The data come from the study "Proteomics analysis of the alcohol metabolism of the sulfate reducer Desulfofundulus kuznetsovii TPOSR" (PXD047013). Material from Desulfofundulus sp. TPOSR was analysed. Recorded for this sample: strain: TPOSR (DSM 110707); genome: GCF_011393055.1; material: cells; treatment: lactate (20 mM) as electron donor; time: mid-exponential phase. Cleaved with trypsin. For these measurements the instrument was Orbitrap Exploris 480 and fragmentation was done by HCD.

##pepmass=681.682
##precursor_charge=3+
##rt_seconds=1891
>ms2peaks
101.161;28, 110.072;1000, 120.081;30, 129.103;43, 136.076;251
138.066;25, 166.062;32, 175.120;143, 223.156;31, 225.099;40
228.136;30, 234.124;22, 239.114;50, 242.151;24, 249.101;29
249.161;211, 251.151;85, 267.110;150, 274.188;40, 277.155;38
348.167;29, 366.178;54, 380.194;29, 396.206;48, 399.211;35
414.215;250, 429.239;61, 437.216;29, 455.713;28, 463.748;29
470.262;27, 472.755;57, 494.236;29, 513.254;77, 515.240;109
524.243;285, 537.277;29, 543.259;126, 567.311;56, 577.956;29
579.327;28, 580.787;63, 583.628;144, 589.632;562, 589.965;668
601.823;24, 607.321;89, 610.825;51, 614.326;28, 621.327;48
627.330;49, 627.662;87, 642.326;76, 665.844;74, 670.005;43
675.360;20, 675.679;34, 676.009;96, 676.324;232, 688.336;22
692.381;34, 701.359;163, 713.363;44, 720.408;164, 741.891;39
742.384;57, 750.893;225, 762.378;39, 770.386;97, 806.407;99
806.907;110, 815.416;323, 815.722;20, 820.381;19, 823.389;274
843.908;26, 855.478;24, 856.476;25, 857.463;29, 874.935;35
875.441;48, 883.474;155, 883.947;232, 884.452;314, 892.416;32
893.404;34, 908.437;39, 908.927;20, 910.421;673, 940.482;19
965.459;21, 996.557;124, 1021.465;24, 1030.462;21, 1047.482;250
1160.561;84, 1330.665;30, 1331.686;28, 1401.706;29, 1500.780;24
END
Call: YLHEVAGLLHSFYNSHR
Match probability: 0.99
Lower-ranked matches: none in contention
Mods: none
Calculated mass: 2042.0122 Da
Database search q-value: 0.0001
What each peak is: immonium H = 110.072, immonium F = 120.081, immonium Y = 136.076, y1 = 175.120, internal LH-CO = 223.156, internal HS = 225.099, internal VAG = 228.136, internal HE-CO = 239.114, internal AGL = 242.151, internal HE-H2O = 249.101, a2 = 249.161, internal LH = 251.151, internal HE = 267.110, b2 = 277.155, internal HEV-H2O = 348.167, internal HEV = 366.178, internal LHE = 380.194, b3-H2O = 396.206, y3 = 399.211, b3 = 414.215, internal HEVA = 437.216, y7++ = 455.713, y4 = 513.254, y8-H2O++ = 515.240, y8++ = 524.243, b4 = 543.259, b10++ = 567.311, y9++ = 580.787, y15+++ = 589.632, y15+++ isotope = 589.965, b11-H2O++ = 601.823, b11++ = 610.825, y16+++ = 627.330, y16+++ isotope = 627.662, b5 = 642.326, y11++ = 665.844, b12-H2O++ = 675.360, precursor-H2O+++ = 675.679, precursor-NH3+++ = 676.009, y5 = 676.324, y12++ = 701.359, b6 = 713.363, y13-H2O++ = 741.891, y13-NH3++ = 742.384, y13++ = 750.893, b7 = 770.386, y14-H2O++ = 806.407, y14-NH3++ = 806.907, y14++ = 815.416, y6 = 823.389, a8 = 855.478, a8 isotope = 856.476, y15-H2O++ = 874.935, y15-H2O++ isotope = 875.441, b8 = 883.474, y15++ = 883.947, y15++ isotope = 884.452, y7-H2O = 892.416, y7-NH3 = 893.404, y7 = 910.421, y16++ = 940.482, b9 = 996.557, y8-NH3 = 1030.462, y8 = 1047.482, y9 = 1160.561, y11 = 1330.665, y12 = 1401.706, y13 = 1500.780